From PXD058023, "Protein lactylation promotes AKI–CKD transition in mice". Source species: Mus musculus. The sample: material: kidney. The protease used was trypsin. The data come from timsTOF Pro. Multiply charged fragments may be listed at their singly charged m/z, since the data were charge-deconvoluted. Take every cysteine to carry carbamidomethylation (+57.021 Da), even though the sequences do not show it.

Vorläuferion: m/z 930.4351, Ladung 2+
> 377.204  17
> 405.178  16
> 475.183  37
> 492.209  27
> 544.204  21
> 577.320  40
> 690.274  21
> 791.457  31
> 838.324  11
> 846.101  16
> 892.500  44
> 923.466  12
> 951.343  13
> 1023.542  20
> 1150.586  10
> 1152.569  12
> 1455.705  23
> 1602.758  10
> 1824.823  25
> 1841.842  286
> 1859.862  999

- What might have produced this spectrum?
  QEFSSEEMTK(hib)SLETK (prob. 90%)

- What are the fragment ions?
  {"y3": 377.204, "b3": 405.178, "b4-17": 475.183, "b4": 492.209, "y5": 577.320, "b6-18": 690.274, "y6": 791.457, "y7": 892.500, "b8-17": 951.343, "y8": 1023.542, "y13": 1602.758, "precursor": 1859.862}

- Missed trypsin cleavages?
  None.